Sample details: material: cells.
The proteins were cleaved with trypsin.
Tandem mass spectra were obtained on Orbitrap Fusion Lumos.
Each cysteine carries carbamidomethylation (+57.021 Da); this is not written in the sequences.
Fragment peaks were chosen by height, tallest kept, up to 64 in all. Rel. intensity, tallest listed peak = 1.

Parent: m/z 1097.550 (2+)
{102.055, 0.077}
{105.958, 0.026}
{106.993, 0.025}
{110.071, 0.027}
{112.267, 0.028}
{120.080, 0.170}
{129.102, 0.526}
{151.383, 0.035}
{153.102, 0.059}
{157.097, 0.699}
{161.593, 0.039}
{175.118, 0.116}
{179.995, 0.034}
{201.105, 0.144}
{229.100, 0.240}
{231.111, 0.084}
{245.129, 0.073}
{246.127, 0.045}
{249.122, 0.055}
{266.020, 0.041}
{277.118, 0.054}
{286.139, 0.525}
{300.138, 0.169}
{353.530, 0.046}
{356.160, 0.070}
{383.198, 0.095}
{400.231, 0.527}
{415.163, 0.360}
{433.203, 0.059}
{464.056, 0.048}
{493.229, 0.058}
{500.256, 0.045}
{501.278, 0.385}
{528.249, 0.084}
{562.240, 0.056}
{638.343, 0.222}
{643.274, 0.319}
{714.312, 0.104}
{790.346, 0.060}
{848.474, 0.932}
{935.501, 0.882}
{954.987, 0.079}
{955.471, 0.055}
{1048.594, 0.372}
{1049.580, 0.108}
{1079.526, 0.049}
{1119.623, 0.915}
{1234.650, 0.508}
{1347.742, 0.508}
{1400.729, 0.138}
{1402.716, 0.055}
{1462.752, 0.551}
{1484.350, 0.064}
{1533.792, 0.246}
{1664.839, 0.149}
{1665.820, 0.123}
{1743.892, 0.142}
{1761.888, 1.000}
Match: GVEFPMADLDALSPIHTPQR [99%]
Chemical formula: C97H152N26O30S
Monoisotopic mass: 2193.0888 Da
Explained intensity: 88%
Cleavages seen: 16 of 19
Residues the ladder does not order: G1-V2, P14-I15, P18-Q19
Fragment assignments:
{102.055, 0.077} [imm E]
{105.958, 0.026} [?]
{106.993, 0.025} [?]
{110.071, 0.027} [imm H]
{112.267, 0.028} [?]
{120.080, 0.170} [imm F]
{129.102, 0.526} [a2]
{151.383, 0.035} [?]
{153.102, 0.059} [?]
{157.097, 0.699} [b2]
{161.593, 0.039} [?]
{175.118, 0.116} [y1]
{179.995, 0.034} [?]
{201.105, 0.144} [int. PM-28]
{229.100, 0.240} [int. PM]
{231.111, 0.084} [?]
{245.129, 0.073} [int. FP]
{246.127, 0.045} [?]
{249.122, 0.055} [int. EF-28]
{266.020, 0.041} [?]
{277.118, 0.054} [int. EF]
{286.139, 0.525} [b3]
{300.138, 0.169} [int. PMA]
{353.530, 0.046} [?]
{356.160, 0.070} [?]
{383.198, 0.095} [y3-17]
{400.231, 0.527} [y3]
{415.163, 0.360} [int. PMAD]
{433.203, 0.059} [b4]
{464.056, 0.048} [?]
{493.229, 0.058} [?]
{500.256, 0.045} [?]
{501.278, 0.385} [y4]
{528.249, 0.084} [int. PMADL]
{562.240, 0.056} [?]
{638.343, 0.222} [y5]
{643.274, 0.319} [int. PMADLD]
{714.312, 0.104} [?]
{790.346, 0.060} [?]
{848.474, 0.932} [y7]
{935.501, 0.882} [y8]
{954.987, 0.079} [y17^2]
{955.471, 0.055} [?]
{1048.594, 0.372} [y9]
{1049.580, 0.108} [?]
{1079.526, 0.049} [?]
{1119.623, 0.915} [y10]
{1234.650, 0.508} [y11]
{1347.742, 0.508} [y12]
{1400.729, 0.138} [?]
{1402.716, 0.055} [?]
{1462.752, 0.551} [y13]
{1484.350, 0.064} [?]
{1533.792, 0.246} [y14]
{1664.839, 0.149} [y15]
{1665.820, 0.123} [?]
{1743.892, 0.142} [y16-18]
{1761.888, 1.000} [y16]